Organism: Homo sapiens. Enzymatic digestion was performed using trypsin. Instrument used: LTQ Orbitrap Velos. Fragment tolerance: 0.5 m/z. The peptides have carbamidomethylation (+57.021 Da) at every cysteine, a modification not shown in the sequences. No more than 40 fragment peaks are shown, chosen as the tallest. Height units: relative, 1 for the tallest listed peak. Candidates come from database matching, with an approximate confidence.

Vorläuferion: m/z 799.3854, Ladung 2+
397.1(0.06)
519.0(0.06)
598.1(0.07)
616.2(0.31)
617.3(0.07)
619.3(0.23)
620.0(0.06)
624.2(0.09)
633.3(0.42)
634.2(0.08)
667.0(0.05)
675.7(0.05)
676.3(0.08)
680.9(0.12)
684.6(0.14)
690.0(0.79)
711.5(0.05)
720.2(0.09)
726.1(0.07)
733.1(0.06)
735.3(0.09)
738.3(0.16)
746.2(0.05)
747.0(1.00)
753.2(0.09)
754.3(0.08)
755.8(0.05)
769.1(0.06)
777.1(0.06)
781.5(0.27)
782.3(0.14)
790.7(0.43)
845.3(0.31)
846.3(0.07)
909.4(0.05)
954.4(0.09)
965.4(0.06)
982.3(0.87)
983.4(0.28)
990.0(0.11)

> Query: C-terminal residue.
Serine (S).

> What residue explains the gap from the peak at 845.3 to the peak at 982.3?
A gap of 137.0 fits histidine (H), residue mass 137.1.

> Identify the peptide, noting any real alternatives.
ASAGECLRHPWLNS, 99%

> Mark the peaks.
519.0 -> y4 | 616.2 -> y5 | 753.2 -> y6 | 909.4 -> y7 | 684.6 -> y11^2+ | 720.2 -> y12^2+ | 845.3 -> b8 | 982.3 -> b9 | 633.3 -> b11^2+ | 690.0 -> b12^2+ | 747.0 -> b13^2+ | 598.1 -> y5-18 | 735.3 -> y6-18 | 965.4 -> b9-17 | 954.4 -> a9 | 617.3 -> y5 13C | 846.3 -> b8 13C | 983.4 -> b9 13C